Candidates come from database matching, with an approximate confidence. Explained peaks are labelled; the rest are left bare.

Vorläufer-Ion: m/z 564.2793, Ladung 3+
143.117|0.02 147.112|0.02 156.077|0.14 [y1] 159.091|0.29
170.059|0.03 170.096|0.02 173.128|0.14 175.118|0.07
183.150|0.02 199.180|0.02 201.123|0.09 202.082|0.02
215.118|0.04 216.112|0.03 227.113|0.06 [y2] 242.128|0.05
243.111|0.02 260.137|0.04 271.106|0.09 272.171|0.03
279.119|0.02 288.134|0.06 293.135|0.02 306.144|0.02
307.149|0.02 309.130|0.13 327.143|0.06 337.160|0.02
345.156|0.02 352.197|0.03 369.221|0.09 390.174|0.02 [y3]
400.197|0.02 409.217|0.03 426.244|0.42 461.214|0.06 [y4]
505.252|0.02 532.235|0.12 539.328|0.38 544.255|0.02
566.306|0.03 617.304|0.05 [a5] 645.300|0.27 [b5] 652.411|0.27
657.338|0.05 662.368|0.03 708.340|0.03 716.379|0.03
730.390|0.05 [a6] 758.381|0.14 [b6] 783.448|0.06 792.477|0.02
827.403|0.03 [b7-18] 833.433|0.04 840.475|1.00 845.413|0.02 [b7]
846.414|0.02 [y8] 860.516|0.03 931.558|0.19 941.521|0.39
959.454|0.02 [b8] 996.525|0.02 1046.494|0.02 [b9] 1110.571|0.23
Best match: RDMELLSNSLAAYAH 90%
Formula: C72H115N21O24S
Precursor error: +1.0 ppm
Intensity explained: 15%
Cleavages seen: 9 of 14
Source protein: Protein eva-1 homolog B (EVA1B, Q9NVM1)
Protein positions: 6-20
Peptide ends: one end was not made by the enzyme
Stretches of unproven order: R1-L5, L10-A11

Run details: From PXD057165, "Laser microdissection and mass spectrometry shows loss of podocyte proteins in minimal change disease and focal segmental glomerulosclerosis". Species: Homo sapiens. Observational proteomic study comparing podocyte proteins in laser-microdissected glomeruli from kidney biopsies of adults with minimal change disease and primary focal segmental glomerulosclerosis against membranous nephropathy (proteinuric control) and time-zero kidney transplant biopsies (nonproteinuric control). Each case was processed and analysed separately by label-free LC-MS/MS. The sample: material: kidney glomeruli (laser-microdissected, FFPE biopsy); clinical group: membranous nephropathy. The digesting enzyme was trypsin. Analysis was carried out on Q Exactive.